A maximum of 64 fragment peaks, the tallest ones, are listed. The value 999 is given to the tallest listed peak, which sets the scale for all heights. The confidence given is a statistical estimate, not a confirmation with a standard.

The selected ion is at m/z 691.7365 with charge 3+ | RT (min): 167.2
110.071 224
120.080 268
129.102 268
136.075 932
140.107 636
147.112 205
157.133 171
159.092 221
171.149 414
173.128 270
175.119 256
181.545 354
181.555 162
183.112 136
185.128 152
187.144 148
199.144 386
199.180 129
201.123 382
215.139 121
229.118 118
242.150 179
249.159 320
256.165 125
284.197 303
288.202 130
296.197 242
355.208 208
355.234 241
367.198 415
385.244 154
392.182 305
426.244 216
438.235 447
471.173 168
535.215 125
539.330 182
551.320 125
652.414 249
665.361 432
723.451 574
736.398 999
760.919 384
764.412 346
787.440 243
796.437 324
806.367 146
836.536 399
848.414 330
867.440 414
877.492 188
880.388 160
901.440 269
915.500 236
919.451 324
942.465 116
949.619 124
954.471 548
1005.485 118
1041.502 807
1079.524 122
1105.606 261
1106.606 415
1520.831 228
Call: VVVK[Propionyl]APDEETLIALLAHAK
Assignment confidence: good, 90%
Molecular formula: C95H161N23O28 | Calculated monoisotopic mass: 2072.1881 Da | Explained intensity: 29% | Bond coverage: 11 of 18 | Organism: Homo sapiens
Identified fragments:
110.071 imm H
129.102 y(1)-H2O+
147.112 y(1)+
171.149 a(2)+
199.144 b(2)+
201.123 y(2)-NH3+
355.208 y(3)+
355.234 int VK[Propionyl]A
426.244 y(4)+
471.173 int PDEE
539.330 y(5)+
652.414 y(6)+
723.451 y(7)+
760.919 y(14)++
787.440 y(15)-H2O++
796.437 y(15)++
836.536 y(8)+
949.619 y(9)+
1520.831 y(14)+

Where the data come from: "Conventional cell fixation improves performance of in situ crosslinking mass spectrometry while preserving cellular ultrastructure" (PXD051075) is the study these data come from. Species in the dataset: Escherichia coli and Homo sapiens. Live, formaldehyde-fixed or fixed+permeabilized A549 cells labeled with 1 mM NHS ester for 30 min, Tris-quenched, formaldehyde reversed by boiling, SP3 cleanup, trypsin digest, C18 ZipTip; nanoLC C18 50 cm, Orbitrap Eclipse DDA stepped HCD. Sample details: strain: A549; material: cells; treatment: 4% formaldehyde fixation; dose: 1 mM labeling reagent; time: 30 min labeling; medium: Ham's F-12K with 10% FBS. Protein cleavage by trypsin. MS2 spectra: HCD, acquired on Orbitrap Eclipse.